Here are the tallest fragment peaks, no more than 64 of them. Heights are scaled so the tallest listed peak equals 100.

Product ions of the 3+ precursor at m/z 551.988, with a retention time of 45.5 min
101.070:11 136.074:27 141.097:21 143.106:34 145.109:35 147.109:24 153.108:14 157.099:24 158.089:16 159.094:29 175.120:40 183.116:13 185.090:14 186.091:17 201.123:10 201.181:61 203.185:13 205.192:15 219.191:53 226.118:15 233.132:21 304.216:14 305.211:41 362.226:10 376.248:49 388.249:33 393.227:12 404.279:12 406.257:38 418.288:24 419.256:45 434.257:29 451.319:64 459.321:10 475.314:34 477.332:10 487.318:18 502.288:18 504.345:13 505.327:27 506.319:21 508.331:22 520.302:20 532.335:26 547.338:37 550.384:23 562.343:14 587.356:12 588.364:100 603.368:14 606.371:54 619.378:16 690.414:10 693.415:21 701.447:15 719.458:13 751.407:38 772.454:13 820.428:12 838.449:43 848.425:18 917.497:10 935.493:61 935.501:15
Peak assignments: 588.36 = b3-18 | 935.49 = y9 | 606.37 = b3 | 838.45 = y8 | 305.21 = cleaved tag | 175.12 = y1 | 406.26 = b1 | 751.41 = y7 | 505.33 = b2 | 487.32 = b2-18 | 701.45 = b4-18 | 719.46 = b4 | 393.23 = y3 | 820.43 = y8-18 | 477.33 = a2 | 917.50 = y9-18
Potential peptides:
#1 [+304.2054]-TVTIPSGSTLAFR (near certain)
Monoisotopic mass: 1652.9404 Da | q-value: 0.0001 | Protein match: Gasdermin-D (GSDMD, P57764) | Protein positions: 205-217 | Measured neutral mass: 1652.942 Da

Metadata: Source organism: Homo sapiens. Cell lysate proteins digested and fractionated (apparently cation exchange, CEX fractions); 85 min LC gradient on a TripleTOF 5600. Sample conditions: strain: Calu-3; material: cells. Protease: trypsin. MS used: TripleTOF 5600.